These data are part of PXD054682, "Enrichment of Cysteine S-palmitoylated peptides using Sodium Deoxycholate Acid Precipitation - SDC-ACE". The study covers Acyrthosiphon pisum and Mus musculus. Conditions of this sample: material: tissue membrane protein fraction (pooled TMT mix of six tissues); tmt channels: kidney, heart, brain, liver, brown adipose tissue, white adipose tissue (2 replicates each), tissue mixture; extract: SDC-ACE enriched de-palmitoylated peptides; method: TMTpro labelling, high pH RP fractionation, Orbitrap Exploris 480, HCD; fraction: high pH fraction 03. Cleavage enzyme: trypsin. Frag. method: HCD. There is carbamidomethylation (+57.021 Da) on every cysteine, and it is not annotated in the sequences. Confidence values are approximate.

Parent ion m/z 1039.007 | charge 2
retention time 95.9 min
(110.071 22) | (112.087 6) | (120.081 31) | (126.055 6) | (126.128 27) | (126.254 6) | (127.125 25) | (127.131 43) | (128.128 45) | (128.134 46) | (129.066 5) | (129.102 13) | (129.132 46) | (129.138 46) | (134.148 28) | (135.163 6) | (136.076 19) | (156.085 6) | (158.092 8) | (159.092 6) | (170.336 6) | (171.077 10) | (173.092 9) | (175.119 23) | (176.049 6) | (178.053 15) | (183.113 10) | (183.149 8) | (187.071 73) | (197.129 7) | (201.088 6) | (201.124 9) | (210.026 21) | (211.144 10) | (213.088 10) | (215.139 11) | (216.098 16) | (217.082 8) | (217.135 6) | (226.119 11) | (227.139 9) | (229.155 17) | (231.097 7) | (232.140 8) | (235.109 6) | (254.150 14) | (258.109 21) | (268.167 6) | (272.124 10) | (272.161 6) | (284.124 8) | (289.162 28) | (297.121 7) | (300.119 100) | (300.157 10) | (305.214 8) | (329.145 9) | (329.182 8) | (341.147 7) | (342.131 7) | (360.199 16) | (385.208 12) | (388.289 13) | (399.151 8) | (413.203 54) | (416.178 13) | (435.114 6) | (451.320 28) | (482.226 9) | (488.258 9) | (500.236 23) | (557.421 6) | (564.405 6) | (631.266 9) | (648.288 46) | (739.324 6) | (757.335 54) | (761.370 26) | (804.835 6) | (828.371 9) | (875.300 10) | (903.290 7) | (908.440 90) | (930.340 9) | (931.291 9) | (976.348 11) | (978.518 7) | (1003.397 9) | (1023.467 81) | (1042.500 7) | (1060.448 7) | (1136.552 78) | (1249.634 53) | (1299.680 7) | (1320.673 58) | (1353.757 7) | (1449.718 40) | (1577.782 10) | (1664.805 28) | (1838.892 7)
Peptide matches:
1. (ac)-AGELSQEALLDFLCQAGGR [99%]
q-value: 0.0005; Protein: Ankyrin repeat domain-containing protein SOWAHB (Sowahb, Q8BZW2)
What each peak is: 112.087 immonium R-NH3; 120.081 immonium F; 129.066 internal AG; 158.092 y1-NH3; 171.077 b2; 173.092 internal EA-CO; 175.119 y1; 183.113 internal LS-H2O; 187.071 internal GE; 201.088 internal EA; 201.124 internal LS; 216.098 internal SQ; 232.140 y2; 258.109 internal QE; 272.124 a3; 289.162 y3; 300.119 b3; 300.157 internal GEL; 329.145 internal QEA; 329.182 internal LSQ; 360.199 y4; 385.208 a4; 413.203 b4; 416.178 internal SQEA; 482.226 b5-H2O; 488.258 y5; 500.236 b5; 631.266 y6-NH3; 648.288 y6; 739.324 b7-H2O; 757.335 b7; 761.370 y7; 828.371 b8; 908.440 y8; 1023.467 y9; 1136.552 y10; 1249.634 y11; 1320.673 y12; 1449.718 y13; 1577.782 y14; 1664.805 y15